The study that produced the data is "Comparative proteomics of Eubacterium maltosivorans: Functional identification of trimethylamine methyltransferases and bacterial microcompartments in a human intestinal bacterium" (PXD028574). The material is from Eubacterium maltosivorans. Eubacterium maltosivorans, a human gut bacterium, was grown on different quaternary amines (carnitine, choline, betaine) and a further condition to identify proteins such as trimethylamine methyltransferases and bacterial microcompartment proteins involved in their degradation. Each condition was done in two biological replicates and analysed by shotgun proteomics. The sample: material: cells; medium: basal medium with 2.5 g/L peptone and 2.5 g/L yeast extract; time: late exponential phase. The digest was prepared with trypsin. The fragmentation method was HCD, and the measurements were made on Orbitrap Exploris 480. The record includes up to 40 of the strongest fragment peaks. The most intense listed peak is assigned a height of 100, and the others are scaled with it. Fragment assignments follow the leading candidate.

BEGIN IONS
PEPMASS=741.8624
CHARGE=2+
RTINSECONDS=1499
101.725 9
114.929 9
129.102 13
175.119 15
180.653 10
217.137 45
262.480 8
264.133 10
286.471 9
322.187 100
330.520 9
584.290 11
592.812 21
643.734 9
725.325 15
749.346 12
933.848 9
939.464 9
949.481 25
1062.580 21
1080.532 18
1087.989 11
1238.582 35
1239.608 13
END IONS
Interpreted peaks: 175.119 is y1 +R, 749.346 is y6, 949.481 is y8 +TV, 1080.532 is y9 +M, 1238.582 is y11 +GT, 217.137 is a2
Top hit: MIGTMTVNTEVMR
Match confidence: strong
Monoisotopic mass: 1481.7040 Da
Mass error: +4.2 ppm
Backbone bonds with an ion: 5 of 12
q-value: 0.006
Residues whose order the peaks leave open: M1-I2, G3-T4, T6-V7, N8-M12